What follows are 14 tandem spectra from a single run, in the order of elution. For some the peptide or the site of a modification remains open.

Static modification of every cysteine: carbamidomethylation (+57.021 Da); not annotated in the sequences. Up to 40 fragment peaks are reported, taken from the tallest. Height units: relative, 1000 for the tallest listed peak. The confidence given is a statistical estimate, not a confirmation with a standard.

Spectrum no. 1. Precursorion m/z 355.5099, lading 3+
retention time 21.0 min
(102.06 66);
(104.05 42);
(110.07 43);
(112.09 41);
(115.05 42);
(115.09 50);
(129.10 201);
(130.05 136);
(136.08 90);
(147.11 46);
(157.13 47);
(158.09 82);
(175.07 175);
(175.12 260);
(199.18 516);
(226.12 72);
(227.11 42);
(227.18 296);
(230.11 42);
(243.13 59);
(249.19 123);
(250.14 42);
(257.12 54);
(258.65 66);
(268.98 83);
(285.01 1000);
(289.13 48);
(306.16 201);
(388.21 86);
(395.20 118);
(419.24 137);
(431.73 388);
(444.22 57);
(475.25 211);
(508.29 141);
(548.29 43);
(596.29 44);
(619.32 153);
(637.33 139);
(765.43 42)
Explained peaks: 175.12 y1, 306.16 y2, 419.24 y3, 548.29 y4, 619.32 y5, 388.21 y6²⁺, 431.73 y7²⁺, 475.25 y8²⁺, 158.09 y1-NH3, 289.13 y2-NH3, 175.07 a2, 444.22 internal SRAE, 102.06 immonium E, 104.05 immonium M, 112.09 immonium R-NH3
Best hit: DSSRAELMR (confidence 99%)

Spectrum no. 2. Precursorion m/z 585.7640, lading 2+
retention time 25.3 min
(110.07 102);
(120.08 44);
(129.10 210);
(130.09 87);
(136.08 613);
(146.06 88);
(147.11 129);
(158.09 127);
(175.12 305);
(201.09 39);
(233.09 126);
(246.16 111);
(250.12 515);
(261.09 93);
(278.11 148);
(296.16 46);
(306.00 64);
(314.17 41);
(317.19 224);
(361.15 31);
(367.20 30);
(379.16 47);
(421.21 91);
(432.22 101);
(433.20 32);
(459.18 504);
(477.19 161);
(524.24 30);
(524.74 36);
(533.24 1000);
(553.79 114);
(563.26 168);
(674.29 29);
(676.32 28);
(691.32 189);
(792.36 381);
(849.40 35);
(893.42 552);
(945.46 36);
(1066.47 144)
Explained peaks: 175.12 y1, 246.16 y2, 317.19 y3, 432.22 y4, 563.26 y5, 691.32 y6, 792.36 y7, 893.42 y8, 278.11 b2, 379.16 b3, 158.09 y1-NH3, 674.29 y6-NH3, 261.09 b2-NH3, 361.15 b3-H2O, 250.12 a2, 136.08 immonium Y
Best hit: NYTTQMDAAR (confidence 99%)

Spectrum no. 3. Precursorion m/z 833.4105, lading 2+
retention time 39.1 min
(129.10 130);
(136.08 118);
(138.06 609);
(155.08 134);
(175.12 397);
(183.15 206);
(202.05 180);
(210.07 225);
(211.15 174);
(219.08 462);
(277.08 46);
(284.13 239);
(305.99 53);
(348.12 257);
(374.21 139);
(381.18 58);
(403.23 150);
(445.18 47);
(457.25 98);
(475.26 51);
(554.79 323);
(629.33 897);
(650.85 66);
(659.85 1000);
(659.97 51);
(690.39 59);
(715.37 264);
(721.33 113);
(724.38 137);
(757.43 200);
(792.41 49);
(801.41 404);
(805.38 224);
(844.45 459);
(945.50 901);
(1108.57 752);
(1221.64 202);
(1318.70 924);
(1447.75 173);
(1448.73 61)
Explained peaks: 175.12 y1, 403.23 y3, 629.33 y5, 844.45 y7, 945.50 y8, 1108.57 y9, 554.79 y9²⁺, 1221.64 y10, 1318.70 y11, 659.85 y11²⁺, 1447.75 y12, 724.38 y12²⁺, 219.08 b2, 348.12 b3, 445.18 b4, 650.85 y11-H2O²⁺, 715.37 y12-H2O²⁺, 155.08 b2-CH4SO, 284.13 b3-CH4SO, 381.18 b4-CH4SO, 801.41 precursor-CH4SO²⁺, 183.15 internal PL-CO, 211.15 internal PL, 277.08 internal M[+15.9949]E, 374.21 internal PLY, 475.26 internal PLYT, 690.39 internal PLYTSK, 136.08 immonium Y
Best hit: AM[+15.9949]EPLYTSKPELDR (confidence 99%)

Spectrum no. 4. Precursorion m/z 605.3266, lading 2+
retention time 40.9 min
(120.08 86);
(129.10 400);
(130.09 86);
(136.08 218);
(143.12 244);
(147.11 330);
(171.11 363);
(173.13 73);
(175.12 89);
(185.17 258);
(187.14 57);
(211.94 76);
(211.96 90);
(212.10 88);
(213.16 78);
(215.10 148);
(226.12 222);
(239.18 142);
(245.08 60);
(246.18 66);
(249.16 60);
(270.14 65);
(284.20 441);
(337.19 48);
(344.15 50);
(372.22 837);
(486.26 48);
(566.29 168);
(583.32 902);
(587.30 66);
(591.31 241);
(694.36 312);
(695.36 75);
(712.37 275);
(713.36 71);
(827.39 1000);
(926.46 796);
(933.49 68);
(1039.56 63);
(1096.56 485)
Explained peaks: 147.11 y1, 372.22 y3, 486.26 y4, 583.32 y5, 712.37 y6, 827.39 y7, 926.46 y8, 1039.56 y9, 1096.56 y10, 171.11 b2, 284.20 b3, 129.10 y1-H2O, 130.09 y1-NH3, 566.29 y5-NH3, 694.36 y6-H2O, 143.12 a2, 185.17 internal IV-CO, 212.10 internal PN, 213.16 internal IV, 215.10 internal VD, 226.12 internal PQ, 245.08 internal DE, 344.15 internal VDE
Best hit: IGIVDEPNPQK (confidence 99%)

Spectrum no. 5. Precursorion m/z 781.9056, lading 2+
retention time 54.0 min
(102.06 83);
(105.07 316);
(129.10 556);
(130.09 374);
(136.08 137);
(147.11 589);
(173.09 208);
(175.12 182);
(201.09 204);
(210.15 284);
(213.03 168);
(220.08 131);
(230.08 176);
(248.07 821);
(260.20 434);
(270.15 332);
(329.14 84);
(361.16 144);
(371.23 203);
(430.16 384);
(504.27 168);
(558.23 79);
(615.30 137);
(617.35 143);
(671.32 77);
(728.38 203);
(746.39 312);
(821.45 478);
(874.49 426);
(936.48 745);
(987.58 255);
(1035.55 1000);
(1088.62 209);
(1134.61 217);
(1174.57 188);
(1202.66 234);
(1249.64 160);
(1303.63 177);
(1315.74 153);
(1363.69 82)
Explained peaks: 147.11 y1, 260.20 y2, 504.27 y4, 617.35 y5, 746.39 y6, 874.49 y7, 987.58 y8, 1088.62 y9, 1202.66 y10, 1315.74 y11, 248.07 b2, 361.16 b3, 1174.57 b10, 1303.63 b11, 129.10 y1-H2O, 130.09 y1-NH3, 371.23 y3-H2O, 728.38 y6-H2O, 558.23 b5-H2O, 671.32 b6-H2O, 220.08 a2, 102.06 immonium E
Best hit: SCLNTIKEIDEIK (confidence 99%)
Probable second peptide in the scan: AENDVVDFEELKR/2 at m/z 782.39, with 175.12 y1, 201.09 b2, 430.16 b4, 821.45 y6, 936.48 y7, 1035.55 y8, 1134.61 y9, 1249.64 y10, 1363.69 y11

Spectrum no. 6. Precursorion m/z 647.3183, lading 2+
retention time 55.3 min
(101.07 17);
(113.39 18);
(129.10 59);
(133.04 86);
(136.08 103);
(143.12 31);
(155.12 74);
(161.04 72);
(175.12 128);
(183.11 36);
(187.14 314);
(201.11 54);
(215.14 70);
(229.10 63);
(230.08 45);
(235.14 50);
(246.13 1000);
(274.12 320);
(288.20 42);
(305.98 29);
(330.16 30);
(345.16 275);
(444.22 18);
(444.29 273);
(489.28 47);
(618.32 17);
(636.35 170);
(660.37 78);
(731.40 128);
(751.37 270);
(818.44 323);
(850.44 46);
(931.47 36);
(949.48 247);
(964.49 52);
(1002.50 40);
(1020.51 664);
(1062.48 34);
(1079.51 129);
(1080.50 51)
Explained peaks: 175.12 y1, 444.29 y4, 660.37 y6, 731.40 y7, 818.44 y8, 949.48 y9, 1020.51 y10, 274.12 b2, 345.16 b3, 931.47 y9-H2O, 1002.50 y10-H2O, 133.04 a1, 246.13 a2
Best hit: CIAMSATDGLVR (confidence 99%)

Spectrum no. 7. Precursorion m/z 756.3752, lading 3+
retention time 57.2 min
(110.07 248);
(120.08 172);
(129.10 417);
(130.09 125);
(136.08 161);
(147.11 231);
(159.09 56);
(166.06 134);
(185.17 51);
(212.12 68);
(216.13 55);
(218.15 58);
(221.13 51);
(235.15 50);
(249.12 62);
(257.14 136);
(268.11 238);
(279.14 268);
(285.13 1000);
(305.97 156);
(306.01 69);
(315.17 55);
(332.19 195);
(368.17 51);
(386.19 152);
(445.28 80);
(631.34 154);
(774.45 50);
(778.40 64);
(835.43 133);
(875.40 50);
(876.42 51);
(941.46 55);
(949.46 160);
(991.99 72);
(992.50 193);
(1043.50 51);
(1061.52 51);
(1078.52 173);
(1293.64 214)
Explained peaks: 147.11 y1, 218.15 y2, 332.19 y3, 445.28 y4, 631.34 y6, 778.40 y7, 835.43 y8, 949.46 y9, 1078.52 y10, 1293.64 y12, 941.46 y17²⁺, 991.99 y18²⁺, 285.13 b2, 386.19 b3, 875.40 b7, 1061.52 b9, 129.10 y1-H2O, 130.09 y1-NH3, 315.17 y3-NH3, 368.17 b3-H2O, 1043.50 b9-H2O, 257.14 a2, 216.13 internal SK, 221.13 internal TF-CO, 249.12 internal TF, 110.07 immonium H, 120.08 immonium F
Best hit: FHTFVNEVSKENGFGELNAK (confidence 99%)

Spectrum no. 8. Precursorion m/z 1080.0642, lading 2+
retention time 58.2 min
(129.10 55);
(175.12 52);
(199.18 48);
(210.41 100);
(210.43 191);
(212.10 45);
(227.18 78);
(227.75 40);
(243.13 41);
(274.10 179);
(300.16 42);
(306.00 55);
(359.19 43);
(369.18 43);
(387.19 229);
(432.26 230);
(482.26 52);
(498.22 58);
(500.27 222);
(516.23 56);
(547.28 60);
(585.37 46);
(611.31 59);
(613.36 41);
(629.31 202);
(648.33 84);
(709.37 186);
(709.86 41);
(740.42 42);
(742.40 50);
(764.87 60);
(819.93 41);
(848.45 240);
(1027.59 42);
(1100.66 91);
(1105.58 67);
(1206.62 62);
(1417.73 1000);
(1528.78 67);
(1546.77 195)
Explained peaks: 175.12 y1, 432.26 y3, 547.28 y4, 648.33 y5, 848.45 y7, 1105.58 y10, 1206.62 y11, 1417.73 y13, 709.37 y13²⁺, 1546.77 y14, 227.18 b2, 500.27 b5, 613.36 b6, 742.40 b7, 1528.78 y14-H2O, 764.87 y14-H2O²⁺, 482.26 b5-H2O, 199.18 a2, 212.10 internal PN, 243.13 internal EI, 274.10 internal SGE, 300.16 internal GEI, 359.19 internal TGSI, 387.19 internal LSGE
Best hit: ILSGEIEPNTGSISITDKER (confidence 99%)

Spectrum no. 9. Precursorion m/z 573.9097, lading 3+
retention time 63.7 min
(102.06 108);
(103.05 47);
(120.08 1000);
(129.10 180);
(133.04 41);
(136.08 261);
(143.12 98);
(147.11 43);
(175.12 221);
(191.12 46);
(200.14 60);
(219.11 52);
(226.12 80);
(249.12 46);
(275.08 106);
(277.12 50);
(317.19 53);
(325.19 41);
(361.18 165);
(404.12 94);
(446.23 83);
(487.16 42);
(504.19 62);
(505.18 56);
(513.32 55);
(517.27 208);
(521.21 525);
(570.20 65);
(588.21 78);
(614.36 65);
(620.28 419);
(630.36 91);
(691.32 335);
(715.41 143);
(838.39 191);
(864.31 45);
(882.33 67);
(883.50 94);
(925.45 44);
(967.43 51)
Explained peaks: 175.12 y1, 361.18 y3, 521.21 y4, 620.28 y5, 691.32 y6, 838.39 y7, 967.43 y8, 275.08 b2, 404.12 b3, 505.18 b4, 882.33 b7, 504.19 y4-NH3, 487.16 b4-H2O, 588.21 b5-H2O, 864.31 b7-H2O, 191.12 internal FA-CO, 219.11 internal FA, 249.12 internal TF, 277.12 internal FE, 102.06 immonium E, 120.08 immonium F, 133.04 immonium C(cam)
Best hit: NCETTFEFAVCGER (confidence 99%)

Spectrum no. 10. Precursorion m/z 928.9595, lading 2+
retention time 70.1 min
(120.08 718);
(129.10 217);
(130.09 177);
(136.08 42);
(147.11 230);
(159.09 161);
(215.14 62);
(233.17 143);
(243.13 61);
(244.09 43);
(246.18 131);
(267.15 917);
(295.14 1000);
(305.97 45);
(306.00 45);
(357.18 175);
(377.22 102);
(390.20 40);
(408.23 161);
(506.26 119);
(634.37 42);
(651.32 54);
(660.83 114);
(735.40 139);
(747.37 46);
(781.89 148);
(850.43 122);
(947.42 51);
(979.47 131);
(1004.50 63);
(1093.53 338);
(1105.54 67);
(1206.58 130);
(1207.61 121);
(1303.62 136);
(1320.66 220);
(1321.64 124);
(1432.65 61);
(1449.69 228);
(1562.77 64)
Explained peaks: 147.11 y1, 246.18 y2, 377.22 y3, 506.26 y4, 634.37 y5, 735.40 y6, 850.43 y7, 979.47 y8, 1093.53 y9, 1206.58 y10, 1320.66 y11, 660.83 y11²⁺, 1449.69 y12, 1562.77 y13, 781.89 y13²⁺, 295.14 b2, 408.23 b3, 651.32 b5, 129.10 y1-H2O, 130.09 y1-NH3, 1303.62 y11-NH3, 1432.65 y12-NH3, 747.37 b6-NH3, 267.15 a2, 215.14 internal IE-CO, 243.13 internal IE, 244.09 internal EN, 357.18 internal IEN, 390.20 internal FIE, 120.08 immonium F
Best hit: FFIENLNEDTKEMVK (confidence 99%)

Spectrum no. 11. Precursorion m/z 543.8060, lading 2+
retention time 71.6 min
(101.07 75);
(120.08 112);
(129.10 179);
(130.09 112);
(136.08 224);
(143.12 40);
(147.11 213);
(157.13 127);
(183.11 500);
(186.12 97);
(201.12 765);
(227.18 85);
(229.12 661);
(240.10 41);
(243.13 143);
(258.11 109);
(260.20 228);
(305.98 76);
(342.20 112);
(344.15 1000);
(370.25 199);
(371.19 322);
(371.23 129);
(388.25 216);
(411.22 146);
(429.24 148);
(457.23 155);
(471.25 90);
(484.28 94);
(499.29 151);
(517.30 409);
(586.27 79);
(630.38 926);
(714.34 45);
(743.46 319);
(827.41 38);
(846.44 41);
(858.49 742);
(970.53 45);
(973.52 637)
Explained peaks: 147.11 y1, 260.20 y2, 388.25 y3, 517.30 y4, 630.38 y5, 743.46 y6, 858.49 y7, 973.52 y8, 229.12 b2, 344.15 b3, 457.23 b4, 827.41 b7, 129.10 y1-H2O, 130.09 y1-NH3, 370.25 y3-H2O, 371.23 y3-NH3, 499.29 y4-H2O, 201.12 a2, 429.24 a4, 227.18 internal IL, 240.10 internal EQ-H2O, 243.13 internal LE, 258.11 internal EQ, 342.20 internal DIL, 471.25 internal DILE, 484.28 internal ILEQ, 101.07 immonium Q
Best hit: LDDILEQLK (confidence 99%)

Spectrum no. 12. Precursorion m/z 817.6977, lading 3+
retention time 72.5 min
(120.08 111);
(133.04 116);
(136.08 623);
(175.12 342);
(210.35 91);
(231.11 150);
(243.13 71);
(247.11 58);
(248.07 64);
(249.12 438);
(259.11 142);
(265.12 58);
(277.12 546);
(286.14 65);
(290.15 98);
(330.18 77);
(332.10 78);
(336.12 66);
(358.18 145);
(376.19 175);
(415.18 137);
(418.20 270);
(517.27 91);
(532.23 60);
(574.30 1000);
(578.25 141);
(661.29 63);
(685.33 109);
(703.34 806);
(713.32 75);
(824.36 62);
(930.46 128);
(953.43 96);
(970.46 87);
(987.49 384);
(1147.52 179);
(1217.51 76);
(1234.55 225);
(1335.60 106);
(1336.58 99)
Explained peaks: 175.12 y1, 290.15 y2, 418.20 y3, 517.27 y4, 574.30 y5, 703.34 y6, 930.46 y8, 987.49 y9, 1147.52 y10, 1234.55 y11, 1335.60 y12, 277.12 b2, 376.19 b3, 953.43 b8, 685.33 y6-H2O, 970.46 y9-NH3, 259.11 b2-H2O, 358.18 b3-H2O, 249.12 a2, 243.13 internal LE, 247.11 internal YT-H2O, 248.07 internal SC, 265.12 internal YT, 286.14 internal DGL, 332.10 internal CGN, 336.12 internal YDG, 415.18 internal DGLE, 120.08 immonium F, 133.04 immonium C(cam), 136.08 immonium Y
Best hit: EFVYDGLEYTSCGNLEGVQDR (confidence 99%)

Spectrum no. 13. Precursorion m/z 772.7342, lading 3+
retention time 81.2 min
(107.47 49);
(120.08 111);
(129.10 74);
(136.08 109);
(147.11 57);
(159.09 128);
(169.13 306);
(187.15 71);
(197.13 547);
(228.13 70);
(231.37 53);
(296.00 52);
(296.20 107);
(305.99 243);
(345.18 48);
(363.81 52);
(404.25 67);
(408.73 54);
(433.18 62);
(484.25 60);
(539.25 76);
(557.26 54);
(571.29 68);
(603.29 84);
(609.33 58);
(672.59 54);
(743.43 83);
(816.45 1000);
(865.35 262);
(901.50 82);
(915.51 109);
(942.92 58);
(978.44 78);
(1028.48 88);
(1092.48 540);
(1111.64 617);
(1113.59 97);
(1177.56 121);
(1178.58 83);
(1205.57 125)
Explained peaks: 147.11 y1, 816.45 y8, 408.73 y8²⁺, 915.51 y9, 1111.64 y11, 865.35 b7, 433.18 b7²⁺, 978.44 b8, 1092.48 b9, 1205.57 b10, 603.29 b10²⁺, 129.10 y1-H2O, 169.13 internal PV-CO, 197.13 internal PV, 228.13 internal LN, 296.20 internal PVV, 557.26 internal PGSESV
Best hit: ARETMM[+15.9949]ELNIPVVPGSESVLK (confidence 50%) / ARETM[+15.9949]MELNIPVVPGSESVLK (confidence 40%)
Localization is not certain.

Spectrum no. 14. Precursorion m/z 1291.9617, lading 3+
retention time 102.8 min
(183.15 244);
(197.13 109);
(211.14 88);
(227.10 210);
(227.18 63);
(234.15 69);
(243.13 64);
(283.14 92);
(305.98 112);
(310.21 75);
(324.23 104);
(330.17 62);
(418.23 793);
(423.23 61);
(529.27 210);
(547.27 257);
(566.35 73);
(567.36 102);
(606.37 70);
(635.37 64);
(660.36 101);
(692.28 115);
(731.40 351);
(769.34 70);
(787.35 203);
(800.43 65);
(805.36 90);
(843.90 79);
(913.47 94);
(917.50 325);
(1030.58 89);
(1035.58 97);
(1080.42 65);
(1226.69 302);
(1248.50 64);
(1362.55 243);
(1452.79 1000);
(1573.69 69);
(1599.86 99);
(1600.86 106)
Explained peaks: 234.15 y2, 418.23 y4, 547.27 y5, 660.36 y6, 731.40 y7, 917.50 y9, 1030.58 y10, 1226.69 y12, 1452.79 y14, 1599.86 y15, 800.43 y15²⁺, 692.28 b7, 805.36 b8, 1080.42 b10, 1248.50 b12, 1362.55 b13, 529.27 y5-H2O, 787.35 b8-H2O, 183.15 internal PI-CO, 197.13 internal PV, 211.14 internal PI, 227.10 internal PE, 227.18 internal II, 243.13 internal LE, 283.14 internal PAN, 310.21 internal PVI, 324.23 internal PII, 330.17 internal DTL, 423.23 internal PEPV, 566.35 internal PIILE, 606.37 internal PANPII, 1600.86 y15 iso1
Best hit: DTTTGDTLCDPANPIILESMEFPEPVISVAIEPSSK (confidence 90%)

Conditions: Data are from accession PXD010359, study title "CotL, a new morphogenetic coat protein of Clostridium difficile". Taxon: Clostridioides difficile 630. Sample details: strain: 630; material: spores; extract: total spore proteins, urea 8 M. Protease used: trypsin. Fragmentation was carried out by HCD, with Q Exactive HF as the instrument.